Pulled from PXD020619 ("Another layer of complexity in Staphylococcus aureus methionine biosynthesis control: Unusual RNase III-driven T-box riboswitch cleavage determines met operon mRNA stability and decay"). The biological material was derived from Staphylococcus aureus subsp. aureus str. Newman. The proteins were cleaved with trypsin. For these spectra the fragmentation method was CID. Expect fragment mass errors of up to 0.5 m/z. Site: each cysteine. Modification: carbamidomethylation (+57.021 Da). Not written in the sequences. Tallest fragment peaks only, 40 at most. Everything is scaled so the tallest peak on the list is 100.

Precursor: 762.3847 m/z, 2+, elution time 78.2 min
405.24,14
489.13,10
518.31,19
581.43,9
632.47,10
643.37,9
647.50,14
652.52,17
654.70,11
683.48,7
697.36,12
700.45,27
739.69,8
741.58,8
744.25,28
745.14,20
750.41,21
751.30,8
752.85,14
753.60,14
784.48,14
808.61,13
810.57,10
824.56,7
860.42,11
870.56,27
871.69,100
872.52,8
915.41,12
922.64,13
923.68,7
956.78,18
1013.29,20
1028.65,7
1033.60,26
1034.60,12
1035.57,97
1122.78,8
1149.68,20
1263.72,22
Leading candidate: LFNNPQYEIYSK[+8.0142]
Probability: 99%
Alternatives: none close
Mods: a heavy SILAC label on K12 | Elemental formula: C65[13C]6H102N14[15N]2O21 | Error: +0.1 ppm | Intensity explained: 33% | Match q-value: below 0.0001
Ion assignments: 1035.57 = y8 | 1263.72 = y10 | 1149.68 = y9 | 518.31 = y4 or y8^2 | 405.24 = y3 | 647.50 = y5 | 753.60 = parent-H2O^2 | 697.36 = b6-NH3 | 860.42 = b7-NH3 | 810.57 = y6 | 632.47 = y10^2